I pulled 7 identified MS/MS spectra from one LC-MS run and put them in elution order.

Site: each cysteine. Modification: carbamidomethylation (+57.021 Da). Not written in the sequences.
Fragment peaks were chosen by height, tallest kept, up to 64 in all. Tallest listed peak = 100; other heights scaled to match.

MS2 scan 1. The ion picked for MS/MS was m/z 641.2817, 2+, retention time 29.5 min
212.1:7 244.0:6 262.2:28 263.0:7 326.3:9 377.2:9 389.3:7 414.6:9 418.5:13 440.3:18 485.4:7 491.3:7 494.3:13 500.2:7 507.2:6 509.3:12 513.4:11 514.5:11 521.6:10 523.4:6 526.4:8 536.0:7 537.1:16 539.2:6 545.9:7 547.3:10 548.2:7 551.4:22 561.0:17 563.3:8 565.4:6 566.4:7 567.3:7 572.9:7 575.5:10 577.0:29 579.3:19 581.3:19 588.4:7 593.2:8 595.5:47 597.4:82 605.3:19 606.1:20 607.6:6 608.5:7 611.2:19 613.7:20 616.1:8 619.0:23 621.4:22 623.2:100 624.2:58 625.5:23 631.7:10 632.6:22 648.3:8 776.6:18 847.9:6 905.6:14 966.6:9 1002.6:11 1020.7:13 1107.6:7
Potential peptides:
1. SSSDEQTEGVSR: 0.99
Monoisotopic mass: 1280.5481 Da
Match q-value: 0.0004
Protein's organism: Myxococcus xanthus
Peaks accounted for: 418.5 y4, 547.3 y5, 648.3 y6, 776.6 y7, 905.6 y8, 377.2 b4, 262.2 b3 or y2, 1002.6 b10-H2O or y9-H2O, 1020.7 y9 or b10, 632.6 p-H2O(2+)

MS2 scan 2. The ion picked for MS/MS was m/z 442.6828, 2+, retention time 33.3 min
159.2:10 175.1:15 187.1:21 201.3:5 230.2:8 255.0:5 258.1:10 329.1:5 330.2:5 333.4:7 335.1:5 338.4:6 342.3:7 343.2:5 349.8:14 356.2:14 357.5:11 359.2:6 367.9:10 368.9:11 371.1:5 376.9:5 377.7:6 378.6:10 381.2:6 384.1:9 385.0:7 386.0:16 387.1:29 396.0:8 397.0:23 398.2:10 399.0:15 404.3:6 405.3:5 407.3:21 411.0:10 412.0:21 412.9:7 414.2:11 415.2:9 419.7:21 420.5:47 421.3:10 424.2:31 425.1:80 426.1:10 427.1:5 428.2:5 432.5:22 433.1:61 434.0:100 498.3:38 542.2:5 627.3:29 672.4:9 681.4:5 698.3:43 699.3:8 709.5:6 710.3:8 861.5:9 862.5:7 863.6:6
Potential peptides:
1. DAAEYCR: 0.99
Monoisotopic mass: 883.3494 Da
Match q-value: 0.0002
Protein's organism: Myxococcus xanthus
Peaks accounted for: 175.1 y1, 335.1 y2, 498.3 y3, 627.3 y4, 698.3 y5, 349.8 y5(2+), 187.1 b2, 258.1 b3, 387.1 b4, 710.3 b6, 159.2 a2, 230.2 a3, 359.2 a4, 434.0 p-H2O(2+), 699.3 y5 isotope

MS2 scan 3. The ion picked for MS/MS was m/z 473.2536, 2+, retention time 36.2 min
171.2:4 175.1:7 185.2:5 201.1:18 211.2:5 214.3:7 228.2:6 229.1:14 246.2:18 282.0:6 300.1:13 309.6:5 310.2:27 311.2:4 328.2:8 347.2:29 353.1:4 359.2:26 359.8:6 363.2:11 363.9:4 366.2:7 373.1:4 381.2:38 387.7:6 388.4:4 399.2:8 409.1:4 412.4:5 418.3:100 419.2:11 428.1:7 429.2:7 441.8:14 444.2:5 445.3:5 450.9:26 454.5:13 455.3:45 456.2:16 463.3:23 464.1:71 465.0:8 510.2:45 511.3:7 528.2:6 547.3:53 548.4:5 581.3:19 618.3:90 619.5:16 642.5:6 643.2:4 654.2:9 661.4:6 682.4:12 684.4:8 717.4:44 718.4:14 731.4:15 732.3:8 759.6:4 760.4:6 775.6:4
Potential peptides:
1. EVVAEATAR: 0.99
Monoisotopic mass: 944.4927 Da
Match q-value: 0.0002
Protein's organism: Myxococcus xanthus
Peaks accounted for: 175.1 y1, 246.2 y2, 347.2 y3, 418.3 y4, 547.3 y5, 618.3 y6, 717.4 y7, 359.2 y7(2+), 229.1 b2, 328.2 b3, 399.2 b4, 528.2 b5, 228.2 y2-H2O, 211.2 b2-H2O, 310.2 b3-H2O, 381.2 b4-H2O, 510.2 b5-H2O, 581.3 b6-H2O, 682.4 b7-H2O, 201.1 a2, 300.1 a3, 464.1 p-H2O(2+), 419.2 y4 isotope, 511.3 b5-H2O isotope, 548.4 y5 isotope, 619.5 y6 isotope, 718.4 y7 isotope

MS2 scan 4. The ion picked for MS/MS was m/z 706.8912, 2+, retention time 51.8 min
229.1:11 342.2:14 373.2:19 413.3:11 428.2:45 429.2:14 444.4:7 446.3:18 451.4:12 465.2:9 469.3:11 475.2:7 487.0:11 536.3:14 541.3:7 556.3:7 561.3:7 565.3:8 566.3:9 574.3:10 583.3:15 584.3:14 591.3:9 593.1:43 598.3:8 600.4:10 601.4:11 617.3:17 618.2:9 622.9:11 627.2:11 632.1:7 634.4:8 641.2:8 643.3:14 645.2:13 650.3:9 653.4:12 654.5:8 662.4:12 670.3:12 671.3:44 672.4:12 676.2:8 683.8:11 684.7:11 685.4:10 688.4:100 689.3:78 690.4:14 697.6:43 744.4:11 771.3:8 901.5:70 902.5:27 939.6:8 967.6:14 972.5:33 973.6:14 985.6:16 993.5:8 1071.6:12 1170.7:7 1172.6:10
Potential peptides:
1. VEIVAPDKDGTLR: 0.99
Monoisotopic mass: 1411.7671 Da
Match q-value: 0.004
Protein's organism: Myxococcus xanthus
Peaks accounted for: 446.3 y4, 561.3 y5, 901.5 y8, 451.4 y8(2+), 972.5 y9, 487.0 y9(2+), 1071.6 y10, 593.1 y11(2+), 229.1 b2, 342.2 b3, 967.6 b9, 591.3 b6-H2O, 413.3 a4, 939.6 a9, 697.6 p-H2O(2+), 902.5 y8 isotope, 973.6 y9 isotope

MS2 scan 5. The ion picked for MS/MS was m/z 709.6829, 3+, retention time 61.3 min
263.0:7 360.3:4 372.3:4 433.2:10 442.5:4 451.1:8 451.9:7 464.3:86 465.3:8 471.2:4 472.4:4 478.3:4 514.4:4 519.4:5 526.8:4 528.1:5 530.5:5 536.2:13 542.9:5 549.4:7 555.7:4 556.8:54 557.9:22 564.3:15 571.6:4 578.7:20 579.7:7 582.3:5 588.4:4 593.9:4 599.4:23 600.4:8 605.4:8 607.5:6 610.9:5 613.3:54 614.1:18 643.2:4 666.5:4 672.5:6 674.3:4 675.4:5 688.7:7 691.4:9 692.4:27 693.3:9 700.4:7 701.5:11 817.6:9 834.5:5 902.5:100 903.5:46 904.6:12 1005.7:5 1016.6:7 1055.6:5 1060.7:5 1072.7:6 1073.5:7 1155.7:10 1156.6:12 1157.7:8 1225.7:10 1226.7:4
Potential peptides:
1. DRPSDEMSHGIPVTYVPAR: 0.90
Monoisotopic mass: 2126.0215 Da
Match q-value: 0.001
Protein's organism: Myxococcus xanthus
Peaks accounted for: 442.5 y4, 902.5 y8, 1072.7 y10, 433.2 y12(3+), 700.4 b6, 556.8 b10(2+), 1225.7 b11, 613.3 b11(2+), 588.4 y5-NH3, 605.4 y5 or y11(2+), 903.5 y8 isotope, 1226.7 b11 isotope

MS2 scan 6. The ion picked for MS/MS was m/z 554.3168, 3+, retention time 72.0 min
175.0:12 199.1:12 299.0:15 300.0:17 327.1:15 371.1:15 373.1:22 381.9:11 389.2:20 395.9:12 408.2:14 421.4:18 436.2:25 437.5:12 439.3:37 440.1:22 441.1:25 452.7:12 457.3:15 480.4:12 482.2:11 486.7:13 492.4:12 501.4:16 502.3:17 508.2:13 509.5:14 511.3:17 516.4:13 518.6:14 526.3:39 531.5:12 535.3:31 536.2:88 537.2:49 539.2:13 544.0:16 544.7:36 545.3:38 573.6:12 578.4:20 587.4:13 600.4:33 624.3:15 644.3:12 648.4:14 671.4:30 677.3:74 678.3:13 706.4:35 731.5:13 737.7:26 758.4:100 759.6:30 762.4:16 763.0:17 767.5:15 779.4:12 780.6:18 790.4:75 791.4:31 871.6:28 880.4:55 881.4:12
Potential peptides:
1. HIDPDVIISAVKPEK: 0.99
Monoisotopic mass: 1659.9196 Da
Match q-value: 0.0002
Protein's organism: Myxococcus xanthus
Peaks accounted for: 373.1 y3, 501.4 y4, 600.4 y5, 671.4 y6, 758.4 y7, 871.6 y8, 436.2 y8(2+), 648.4 y12(2+), 578.4 b5, 677.3 b6, 790.4 b7, 395.9 b7(2+), 531.5 b10(2+), 678.3 b6 isotope, 791.4 b7 isotope

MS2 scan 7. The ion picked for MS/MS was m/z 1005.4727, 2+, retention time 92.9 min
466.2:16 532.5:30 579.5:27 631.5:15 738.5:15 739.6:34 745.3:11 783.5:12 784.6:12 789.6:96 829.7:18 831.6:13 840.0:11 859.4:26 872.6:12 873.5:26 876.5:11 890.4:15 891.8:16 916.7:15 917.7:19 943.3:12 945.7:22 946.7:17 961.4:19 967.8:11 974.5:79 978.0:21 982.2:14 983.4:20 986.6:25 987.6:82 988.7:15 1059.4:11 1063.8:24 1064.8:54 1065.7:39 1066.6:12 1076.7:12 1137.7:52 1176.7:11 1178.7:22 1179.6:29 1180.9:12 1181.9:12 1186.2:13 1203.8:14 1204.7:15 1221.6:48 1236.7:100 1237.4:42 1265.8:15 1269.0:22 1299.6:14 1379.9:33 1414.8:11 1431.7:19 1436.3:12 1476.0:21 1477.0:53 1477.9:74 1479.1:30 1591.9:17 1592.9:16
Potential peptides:
1. DITDWNQYGGAPILGFDK: 0.90
Monoisotopic mass: 2008.9531 Da
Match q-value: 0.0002
Protein's organism: Myxococcus xanthus
Peaks accounted for: 466.2 y4, 579.5 y5, 789.6 y7, 917.7 y9, 974.5 y10, 1137.7 y11, 1265.8 y12, 1379.9 y13, 783.5 y14(2+), 891.8 y16(2+), 631.5 b5, 745.3 b6, 873.5 b7, 1221.6 b11, 1431.7 b13, 1076.7 b9-NH3, 1204.7 b11-NH3, 1414.8 b13-NH3

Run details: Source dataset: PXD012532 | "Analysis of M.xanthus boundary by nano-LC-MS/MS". The biological material was derived from Myxococcus xanthus DK 1622. Sample conditions: strain: DK1622; material: colony cells from interaction zone; medium: CTT agar (1.5%); pairing: wild type with wild type (non-boundary); genotype: wild type. Cleaved with trypsin. Instrument: LTQ Orbitrap Velos (fragmentation by CID). Expect fragment mass errors of up to 0.5 m/z.